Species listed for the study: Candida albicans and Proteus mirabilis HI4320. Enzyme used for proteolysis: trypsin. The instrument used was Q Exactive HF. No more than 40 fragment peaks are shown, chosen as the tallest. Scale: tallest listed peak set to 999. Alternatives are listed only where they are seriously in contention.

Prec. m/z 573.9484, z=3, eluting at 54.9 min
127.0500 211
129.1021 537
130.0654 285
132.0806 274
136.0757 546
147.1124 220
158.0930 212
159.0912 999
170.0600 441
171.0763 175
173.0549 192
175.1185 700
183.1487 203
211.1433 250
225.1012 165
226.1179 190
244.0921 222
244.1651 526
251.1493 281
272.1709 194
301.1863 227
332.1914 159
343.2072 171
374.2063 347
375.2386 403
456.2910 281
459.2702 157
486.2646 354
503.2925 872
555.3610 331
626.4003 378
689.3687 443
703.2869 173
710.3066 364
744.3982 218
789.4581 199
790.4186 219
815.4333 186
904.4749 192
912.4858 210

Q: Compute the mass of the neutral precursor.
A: From (m/z − 1.00728) × 3 we get 1718.823 Da.

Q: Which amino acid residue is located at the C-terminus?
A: The residue is arginine (R).

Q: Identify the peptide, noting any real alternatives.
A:
* TDKNEDLNTWQSLR [99%]

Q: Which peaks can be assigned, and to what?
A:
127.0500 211 n/a
129.1021 537 n/a
130.0654 285 n/a
132.0806 274 n/a
136.0757 546 n/a
147.1124 220 n/a
158.0930 212 y1-17
159.0912 999 imm W
170.0600 441 n/a
171.0763 175 n/a
173.0549 192 n/a
175.1185 700 y1
183.1487 203 n/a
211.1433 250 n/a
225.1012 165 n/a
226.1179 190 n/a
244.0921 222 n/a
244.1651 526 n/a
251.1493 281 n/a
272.1709 194 n/a
301.1863 227 n/a
332.1914 159 n/a
343.2072 171 n/a
374.2063 347 n/a
375.2386 403 y3
456.2910 281 n/a
459.2702 157 n/a
486.2646 354 y4-17
503.2925 872 y4
555.3610 331 n/a
626.4003 378 n/a
689.3687 443 y5
703.2869 173 b6
710.3066 364 n/a
744.3982 218 n/a
789.4581 199 n/a
790.4186 219 y6
815.4333 186 n/a
904.4749 192 n/a
912.4858 210 n/a
Apparently also in the isolation window: HLGADTDVPAGDIGVGAR (3+, m/z 574.29): 251.1493 (b2) | 710.3066 (b7) | 744.3982 (y8) | 815.4333 (y9) | 912.4858 (y10)